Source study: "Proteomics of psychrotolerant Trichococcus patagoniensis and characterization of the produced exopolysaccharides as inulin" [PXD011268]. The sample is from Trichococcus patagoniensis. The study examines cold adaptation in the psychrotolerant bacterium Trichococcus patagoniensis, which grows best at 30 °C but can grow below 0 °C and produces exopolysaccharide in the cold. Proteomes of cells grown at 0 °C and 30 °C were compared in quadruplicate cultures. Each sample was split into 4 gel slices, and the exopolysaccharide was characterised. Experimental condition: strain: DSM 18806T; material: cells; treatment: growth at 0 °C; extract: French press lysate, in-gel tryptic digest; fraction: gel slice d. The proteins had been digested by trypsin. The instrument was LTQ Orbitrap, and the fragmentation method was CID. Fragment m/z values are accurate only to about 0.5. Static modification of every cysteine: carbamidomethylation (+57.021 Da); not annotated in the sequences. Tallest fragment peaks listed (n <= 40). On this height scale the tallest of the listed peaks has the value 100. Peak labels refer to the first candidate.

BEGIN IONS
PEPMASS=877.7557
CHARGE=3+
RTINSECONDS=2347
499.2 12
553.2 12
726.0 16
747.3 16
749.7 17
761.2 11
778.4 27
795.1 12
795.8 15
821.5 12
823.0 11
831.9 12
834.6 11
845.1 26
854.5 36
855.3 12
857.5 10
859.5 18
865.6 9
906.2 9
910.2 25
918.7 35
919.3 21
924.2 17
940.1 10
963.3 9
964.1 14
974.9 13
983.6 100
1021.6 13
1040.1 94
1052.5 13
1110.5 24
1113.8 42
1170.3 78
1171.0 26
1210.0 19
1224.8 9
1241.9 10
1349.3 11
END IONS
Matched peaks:
  1110.5 y10
  854.5 y16++
  918.7 y17++
  983.6 y18++
  1040.1 y19++
  1113.8 y20++
  1170.3 y21++
  553.2 b4
  1021.6 b8
  910.2 y17-H2O++
  778.4 b6-NH3
  940.1 b16-H2O++
Suggested sequence: CMNFLEEPTDGKVFIDGTEVTTK [probable]
PTMs: only the fixed ones; Mass error: +7.9 ppm; Share of listed intensity explained: 56%; Organism: Trichococcus patagoniensis